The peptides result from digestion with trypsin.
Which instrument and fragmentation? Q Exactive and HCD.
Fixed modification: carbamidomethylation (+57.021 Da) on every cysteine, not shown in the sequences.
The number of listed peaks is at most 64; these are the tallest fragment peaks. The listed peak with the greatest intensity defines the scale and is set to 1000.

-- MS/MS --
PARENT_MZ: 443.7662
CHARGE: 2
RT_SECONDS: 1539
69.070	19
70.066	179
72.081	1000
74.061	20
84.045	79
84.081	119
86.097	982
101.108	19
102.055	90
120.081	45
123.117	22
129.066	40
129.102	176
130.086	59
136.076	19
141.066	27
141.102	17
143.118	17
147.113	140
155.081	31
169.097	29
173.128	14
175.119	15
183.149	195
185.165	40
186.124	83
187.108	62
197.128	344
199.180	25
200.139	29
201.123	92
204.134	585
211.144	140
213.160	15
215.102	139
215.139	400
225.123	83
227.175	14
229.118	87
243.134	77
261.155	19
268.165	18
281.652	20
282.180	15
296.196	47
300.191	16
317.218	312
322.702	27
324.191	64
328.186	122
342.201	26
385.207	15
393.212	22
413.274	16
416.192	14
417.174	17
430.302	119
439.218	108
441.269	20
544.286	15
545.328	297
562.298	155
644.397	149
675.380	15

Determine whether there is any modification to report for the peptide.
None to report.

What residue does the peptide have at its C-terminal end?
It is lysine (K).

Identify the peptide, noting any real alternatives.
1. ELVDIIGK, probability 0.99

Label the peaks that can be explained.
y1 (147.11), y2 (204.13), y3 (317.22), y4 (430.30), y5 (545.33), y6 (644.40), y6²⁺ (322.70), b2 (243.13), b3 (342.20), y1-H2O (129.10), y1-NH3 (130.09), y2-H2O (186.12), y2-NH3 (187.11), y3-NH3 (300.19), y4-NH3 (413.27), b2-H2O (225.12), b3-H2O (324.19), b4-H2O (439.22), a1 (102.06), a2 (215.14), internal-LV-CO (185.17), internal-II-CO (199.18), internal-DI-CO (201.12), internal-LV (213.16), internal-VD (215.10), internal-II (227.18), internal-DI (229.12), internal-LVD (328.19), internal-LVDI (441.27), imm V (72.08), imm E-H2O (84.05), imm K-NH3 (84.08), imm L/I (86.10), imm K (101.11)

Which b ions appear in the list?
b2 and b3.